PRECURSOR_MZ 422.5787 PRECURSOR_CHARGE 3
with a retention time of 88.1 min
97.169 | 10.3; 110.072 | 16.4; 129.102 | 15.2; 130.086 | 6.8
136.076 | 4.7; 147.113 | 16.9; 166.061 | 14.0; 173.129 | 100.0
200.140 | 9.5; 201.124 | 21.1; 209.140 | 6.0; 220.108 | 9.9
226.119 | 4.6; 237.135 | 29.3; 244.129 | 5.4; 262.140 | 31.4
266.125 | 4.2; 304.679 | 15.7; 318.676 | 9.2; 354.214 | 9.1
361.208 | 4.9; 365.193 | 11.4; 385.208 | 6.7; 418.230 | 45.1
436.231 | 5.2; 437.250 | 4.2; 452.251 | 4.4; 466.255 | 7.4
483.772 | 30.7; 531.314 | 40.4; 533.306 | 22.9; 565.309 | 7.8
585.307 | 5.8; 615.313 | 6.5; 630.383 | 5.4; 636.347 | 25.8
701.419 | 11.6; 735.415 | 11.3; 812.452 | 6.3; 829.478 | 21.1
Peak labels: 173.13 a2, 418.23 y4, 531.31 y5, 262.14 y2, 483.77 y9++, 237.14 int(VH), 636.35 b6, 533.31 y10++, 829.48 y8, 201.12 b2, 147.11 y1, 110.07 imm. H, 129.10 y1-H2O, 701.42 y7, 365.19 int(VHQ), 735.42 b7, 318.68 b6++, 565.31 b5, 130.09 y1-NH3, 385.21 int(LGVD), 812.45 y8-NH3, 209.14 int(VH-CO), 630.38 y6, 244.13 y2-H2O, 436.23 int(VHQA), 361.21 y3, 437.25 b4, 266.13 int(HQ)
Possible peptides:
  SLVHQAVLGVDK (99%)
Monoisotopic mass: 1264.7139 Da; Precursor error: +0.3 ppm; Explained intensity: 84%; Protein match: Vinculin (Vinc, O46037); Protein's organism: Drosophila melanogaster; Neutral mass: 1264.714 Da; Order not shown by the fragments: S1-L2

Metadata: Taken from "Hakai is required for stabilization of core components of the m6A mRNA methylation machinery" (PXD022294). The sample is from Drosophila melanogaster. The sample: strain: S2R+; material: cells; genotype: control knockdown (lacZ dsRNA). The digest was prepared with trypsin. Setup: Q Exactive Plus, HCD.